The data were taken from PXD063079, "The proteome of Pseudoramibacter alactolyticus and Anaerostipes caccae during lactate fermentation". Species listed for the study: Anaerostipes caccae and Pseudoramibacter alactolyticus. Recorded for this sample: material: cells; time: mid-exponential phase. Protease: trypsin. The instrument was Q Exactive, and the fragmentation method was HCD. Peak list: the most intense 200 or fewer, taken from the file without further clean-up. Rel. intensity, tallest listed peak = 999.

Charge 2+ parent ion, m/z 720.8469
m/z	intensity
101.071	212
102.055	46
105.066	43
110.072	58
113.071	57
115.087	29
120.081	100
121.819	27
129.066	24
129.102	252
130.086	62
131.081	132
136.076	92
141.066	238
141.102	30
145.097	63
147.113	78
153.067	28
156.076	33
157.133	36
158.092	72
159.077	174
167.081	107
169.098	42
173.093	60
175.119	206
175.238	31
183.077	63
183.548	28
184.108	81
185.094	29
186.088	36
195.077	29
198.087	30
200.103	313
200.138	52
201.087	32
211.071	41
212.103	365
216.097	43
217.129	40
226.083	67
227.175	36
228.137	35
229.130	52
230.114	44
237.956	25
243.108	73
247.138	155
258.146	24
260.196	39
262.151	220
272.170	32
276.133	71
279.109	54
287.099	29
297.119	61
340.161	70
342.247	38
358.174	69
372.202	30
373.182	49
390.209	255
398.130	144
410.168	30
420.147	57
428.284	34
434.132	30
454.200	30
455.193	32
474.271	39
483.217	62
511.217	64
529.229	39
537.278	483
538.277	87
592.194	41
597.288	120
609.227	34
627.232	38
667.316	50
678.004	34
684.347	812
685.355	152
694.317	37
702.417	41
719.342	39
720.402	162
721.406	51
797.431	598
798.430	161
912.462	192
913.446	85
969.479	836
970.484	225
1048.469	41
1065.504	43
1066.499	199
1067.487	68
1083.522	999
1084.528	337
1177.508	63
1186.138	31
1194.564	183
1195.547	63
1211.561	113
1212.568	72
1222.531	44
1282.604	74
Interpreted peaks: 175.119 (y(1) +R), 262.151 (y(2) +S), 390.209 (y(3) +Q), 537.278 (y(4) +F), 684.347 (y(5) +F), 797.431 (y(6) +I), 912.462 (y(7) +D), 969.479 (y(8) +G), 1083.522 (y(9) +N), 159.077 (b(2) +GT), 230.114 (b(3) +A), 358.174 (b(4) +Q), 158.092 (y(1)-NH3), 372.202 (y(3)-H2O), 373.182 (y(3)-NH3), 667.316 (y(5)-NH3), 1065.504 (y(9)-H2O), 1066.499 (y(9)-NH3), 1194.564 (y(10)-NH3), 597.288 (y(10)-H2O 2+), 141.066 (b(2)-H2O), 212.103 (b(3)-H2O), 340.161 (b(4)-H2O), 454.200 (b(5)-H2O), 455.193 (b(5)-NH3), 627.232 (b(7)-NH3), 131.081 (a(2)), 145.097 (TA-CO internal), 173.093 (TA internal), 198.087 (QS-H2O internal), 200.103 (AQ internal), 216.097 (QS internal), 243.108 (QN internal), 276.133 (FQ internal), 287.099 (NGD internal), 101.071 (immonium Q), 120.081 (immonium F), 538.277 (y(4) isotope), 685.355 (y(5) isotope), 798.430 (y(6) isotope), 970.484 (y(8) isotope), 1084.528 (y(9) isotope)
Leading candidate: GTAQNGDIFFQSR, 99%
Calculated mass: 1439.6793 Da; Precursor mass error: -0.1 ppm; Intensity explained: 70%; Cleavages seen: 11 of 12; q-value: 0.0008; Measured neutral mass: 1439.679 Da